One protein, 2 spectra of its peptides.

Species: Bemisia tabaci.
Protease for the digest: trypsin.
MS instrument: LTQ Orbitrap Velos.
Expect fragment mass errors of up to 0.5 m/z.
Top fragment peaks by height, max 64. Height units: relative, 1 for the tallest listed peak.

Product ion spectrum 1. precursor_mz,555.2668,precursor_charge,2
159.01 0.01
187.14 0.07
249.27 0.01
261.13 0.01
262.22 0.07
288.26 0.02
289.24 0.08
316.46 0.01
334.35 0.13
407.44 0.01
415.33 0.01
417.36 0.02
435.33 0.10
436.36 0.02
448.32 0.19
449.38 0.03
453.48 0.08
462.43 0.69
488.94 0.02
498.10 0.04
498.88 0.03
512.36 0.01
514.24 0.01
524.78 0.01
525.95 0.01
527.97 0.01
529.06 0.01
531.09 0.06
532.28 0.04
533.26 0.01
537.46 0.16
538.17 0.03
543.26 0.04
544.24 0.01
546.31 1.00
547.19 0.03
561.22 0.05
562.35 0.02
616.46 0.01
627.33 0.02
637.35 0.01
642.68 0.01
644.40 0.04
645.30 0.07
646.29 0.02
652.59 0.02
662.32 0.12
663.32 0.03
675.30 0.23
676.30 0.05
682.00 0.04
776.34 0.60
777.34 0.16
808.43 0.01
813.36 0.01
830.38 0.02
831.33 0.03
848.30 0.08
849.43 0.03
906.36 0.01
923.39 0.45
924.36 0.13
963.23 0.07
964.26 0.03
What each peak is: 262.22 (y2 +DK), 448.32 (y3 +W), 561.22 (y4 +I), 675.30 (y5 +N), 776.34 (y6 +T), 923.39 (y7 +F), 462.43 (y7++), 187.14 (b2 +DA), 334.35 (b3 +F), 435.33 (b4 +T), 662.32 (b6 +NI), 848.30 (b7 +W), 963.23 (b8 +D), 543.26 (y4-H2O), 417.36 (b4-H2O), 531.09 (b5-H2O), 644.40 (b6-H2O), 645.30 (b6-NH3), 831.33 (b7-NH3), 546.31 (precursor-H2O++), 436.36 (b4 13C), 449.38 (y3 13C), 562.35 (y4 13C), 646.29 (b6-NH3 13C), 663.32 (b6 13C), 676.30 (y5 13C), 777.34 (y6 13C), 849.43 (b7 13C), 924.36 (y7 13C), 964.26 (b8 13C)
Matches:
1) DAFTNIWDK [99%]

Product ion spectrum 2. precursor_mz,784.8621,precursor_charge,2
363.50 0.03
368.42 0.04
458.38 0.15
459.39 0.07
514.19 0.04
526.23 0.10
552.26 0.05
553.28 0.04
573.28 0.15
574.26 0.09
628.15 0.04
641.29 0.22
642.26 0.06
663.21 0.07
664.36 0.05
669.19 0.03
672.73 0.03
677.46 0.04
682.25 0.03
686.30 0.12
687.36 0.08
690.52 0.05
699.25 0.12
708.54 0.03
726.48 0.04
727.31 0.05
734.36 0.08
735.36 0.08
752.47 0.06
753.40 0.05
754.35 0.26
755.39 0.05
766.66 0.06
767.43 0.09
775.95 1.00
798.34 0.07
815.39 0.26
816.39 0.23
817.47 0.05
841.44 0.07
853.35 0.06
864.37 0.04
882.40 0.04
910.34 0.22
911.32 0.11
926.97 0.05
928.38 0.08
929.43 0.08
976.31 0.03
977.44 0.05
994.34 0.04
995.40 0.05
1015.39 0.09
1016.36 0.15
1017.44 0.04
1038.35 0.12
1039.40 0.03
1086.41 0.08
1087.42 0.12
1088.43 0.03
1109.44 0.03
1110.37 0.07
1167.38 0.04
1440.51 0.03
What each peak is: 526.23 (y4), 754.35 (y6 +ID), 853.35 (y7 +V), 910.34 (y8 +G), 1038.35 (y9 +Q), 677.46 (y11++ +WE), 815.39 (b7), 928.38 (b8 +I), 514.19 (b4-NH3), 699.25 (b6-NH3), 798.34 (b7-NH3), 641.29 (y5 or b5-H2O), 775.95 (precursor-H2O++), 755.39 (y6 13C), 911.32 (y8 13C), 1039.40 (y9 13C)
Matches:
1) QSWEQGVIDYMGR [99%]

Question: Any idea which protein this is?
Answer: glycogenin glucosyltransferase (BEMITA_LOCUS7744, A0A9P0G568).

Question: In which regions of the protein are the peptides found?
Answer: QSWEQGVIDYMGR (453-465), DAFTNIWDK (466-474).

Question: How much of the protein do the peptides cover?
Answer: The peptides cover 22 of the 631 residues, i.e. 3%.